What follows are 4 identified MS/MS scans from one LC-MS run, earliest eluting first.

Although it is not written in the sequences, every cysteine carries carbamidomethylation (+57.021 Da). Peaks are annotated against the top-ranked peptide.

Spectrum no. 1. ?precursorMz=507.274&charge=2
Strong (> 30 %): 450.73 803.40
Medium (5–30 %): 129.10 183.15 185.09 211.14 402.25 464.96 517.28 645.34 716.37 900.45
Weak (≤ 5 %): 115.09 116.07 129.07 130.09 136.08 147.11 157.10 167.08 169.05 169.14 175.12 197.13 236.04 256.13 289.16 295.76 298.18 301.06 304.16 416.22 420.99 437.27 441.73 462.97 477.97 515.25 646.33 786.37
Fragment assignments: 175.12: y1; 289.16: y2; 402.25: y3; 517.28: y4; 645.34: y5; 716.37: y6; 803.40: y7; 900.45: y8; 450.73: y8²⁺; 211.14: b2; 298.18: b3; 786.37: y7-NH3; 441.73: y8-H2O²⁺; 183.15: a2; 157.10: internal PS-CO; 167.08: internal PS-H2O; 185.09: internal PS; 256.13: internal PSA
Proposed peptide: LPSAQDINR
Reliability: 0.99
Modified residues: none
Chemical formula: C42H72N14O15
Cleavages seen: 8 of 8

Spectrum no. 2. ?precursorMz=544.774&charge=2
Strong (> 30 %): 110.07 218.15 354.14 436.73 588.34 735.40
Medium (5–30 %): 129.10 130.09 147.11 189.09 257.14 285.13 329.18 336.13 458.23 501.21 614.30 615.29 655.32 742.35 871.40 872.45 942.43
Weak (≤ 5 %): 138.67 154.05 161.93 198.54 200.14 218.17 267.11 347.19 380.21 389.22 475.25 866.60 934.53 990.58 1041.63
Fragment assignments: 147.11: y1; 218.15: y2; 347.19: y3; 475.25: y4; 588.34: y5; 735.40: y6; 872.45: y7; 436.73: y7²⁺; 354.14: b3; 501.21: b4; 614.30: b5; 742.35: b6; 871.40: b7; 942.43: b8; 129.10: y1-H2O; 130.09: y1-NH3; 200.14: y2-H2O; 329.18: y3-H2O; 458.23: y4-NH3; 336.13: b3-H2O; 189.09: a2; 257.14: internal HF-CO; 267.11: internal EH; 285.13: internal HF; 389.22: internal FLQ; 110.07: immonium H
Proposed peptide: SEHFLQEAK
Reliability: 0.99
Modified residues: none
Chemical formula: C48H73N13O16
Cleavages seen: 7 of 8

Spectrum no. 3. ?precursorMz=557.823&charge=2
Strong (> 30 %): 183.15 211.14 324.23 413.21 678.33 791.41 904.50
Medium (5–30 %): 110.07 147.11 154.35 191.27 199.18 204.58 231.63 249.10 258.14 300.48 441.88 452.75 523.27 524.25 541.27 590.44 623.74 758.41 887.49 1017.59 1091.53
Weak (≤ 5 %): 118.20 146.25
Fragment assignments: 147.11: y1; 413.21: y3; 541.27: y4; 678.33: y5; 791.41: y6; 904.50: y7; 452.75: y7²⁺; 1017.59: y8; 211.14: b2; 324.23: b3; 258.14: y2-H2O; 523.27: y4-H2O; 524.25: y4-NH3; 183.15: a2; 110.07: immonium H
Proposed peptide: PLLIHQHEK
Reliability: 0.99
Modified residues: none
Chemical formula: C51H83N15O13
Cleavages seen: 7 of 8

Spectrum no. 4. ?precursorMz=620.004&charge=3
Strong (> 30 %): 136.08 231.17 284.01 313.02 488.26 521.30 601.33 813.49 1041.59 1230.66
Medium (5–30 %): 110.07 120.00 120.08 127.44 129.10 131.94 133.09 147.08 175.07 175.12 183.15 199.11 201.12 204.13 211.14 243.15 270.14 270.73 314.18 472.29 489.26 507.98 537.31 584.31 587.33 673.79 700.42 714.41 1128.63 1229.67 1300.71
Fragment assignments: 204.13: y2; 488.26: y4; 587.33: y5; 700.42: y6; 813.49: y7; 1041.59: y9; 521.30: y9²⁺; 1128.63: y10; 1229.67: y11; 1300.71: y12; 175.07: b2; 129.10: y1-H2O; 270.14: b3-H2O; 147.08: a2; 201.12: internal SL; 110.07: immonium H; 120.08: immonium F
Proposed peptide: SSLGGGVATSPMLIVFHGK
Reliability: 0.99
Modified residues: none
Chemical formula: C83H136N22O24S
Cleavages seen: 10 of 18

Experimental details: The sample is from Homo sapiens. The spectra were recorded with HCD fragmentation.